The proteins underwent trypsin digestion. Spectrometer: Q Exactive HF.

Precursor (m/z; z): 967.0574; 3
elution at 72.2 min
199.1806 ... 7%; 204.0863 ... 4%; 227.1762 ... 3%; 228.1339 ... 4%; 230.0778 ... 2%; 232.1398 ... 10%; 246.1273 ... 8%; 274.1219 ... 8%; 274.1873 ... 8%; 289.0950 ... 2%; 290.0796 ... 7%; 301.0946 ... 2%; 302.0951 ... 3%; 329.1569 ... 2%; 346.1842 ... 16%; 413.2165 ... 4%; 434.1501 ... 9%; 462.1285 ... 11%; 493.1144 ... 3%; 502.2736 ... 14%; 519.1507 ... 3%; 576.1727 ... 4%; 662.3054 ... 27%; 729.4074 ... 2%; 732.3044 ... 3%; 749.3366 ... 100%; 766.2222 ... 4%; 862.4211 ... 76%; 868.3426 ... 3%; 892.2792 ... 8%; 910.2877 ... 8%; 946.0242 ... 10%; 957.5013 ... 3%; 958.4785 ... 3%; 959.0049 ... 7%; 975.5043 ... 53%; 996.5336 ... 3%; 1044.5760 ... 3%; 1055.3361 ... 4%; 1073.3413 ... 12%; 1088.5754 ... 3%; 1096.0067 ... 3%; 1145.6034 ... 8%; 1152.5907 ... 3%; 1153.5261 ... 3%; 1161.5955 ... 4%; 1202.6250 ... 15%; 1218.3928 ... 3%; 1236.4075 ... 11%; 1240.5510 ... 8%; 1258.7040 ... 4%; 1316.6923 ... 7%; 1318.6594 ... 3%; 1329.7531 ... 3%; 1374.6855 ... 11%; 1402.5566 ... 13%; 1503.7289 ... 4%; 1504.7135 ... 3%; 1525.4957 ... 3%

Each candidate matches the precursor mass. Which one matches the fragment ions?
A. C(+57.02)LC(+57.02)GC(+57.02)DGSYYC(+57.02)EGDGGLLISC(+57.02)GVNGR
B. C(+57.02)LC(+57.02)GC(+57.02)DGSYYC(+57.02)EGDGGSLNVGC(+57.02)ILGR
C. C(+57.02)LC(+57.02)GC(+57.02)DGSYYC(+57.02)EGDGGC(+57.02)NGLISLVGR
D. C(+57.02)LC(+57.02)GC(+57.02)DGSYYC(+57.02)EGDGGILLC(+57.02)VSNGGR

Candidate A. Count of matched b and y ions: 19 for A, 13 for B, 13 for C and 16 for D.

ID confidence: confident, 99%
Peaks accounted for:
749.3366: y7
862.4211: y8
975.5043: y9
662.3054: y6
346.1842: y3
1202.6250: y12
502.2736: y5
1073.3413: b9
1374.6855: y14
462.1285: C(+57.02)EGD internal
1236.4075: b10
232.1398: y2
434.1501: b3
274.1219: b2
246.1273: a2
910.2877: b8
1145.6034: y11
892.2792: b8-H2O
199.1806: LL-CO internal
290.0796: C(+57.02)E internal
1503.7289: y15
766.2222: b6
228.1339: GGL internal
1055.3361: b9-H2O
493.1144: C(+57.02)GC(+57.02)D internal
1088.5754: y10
958.4785: y9-NH3
957.5013: y9-H2O
1525.4957: b12
1218.3928: b10-H2O
732.3044: y7-NH3
227.1762: LL internal
329.1569: y3-NH3
230.0778: GDG internal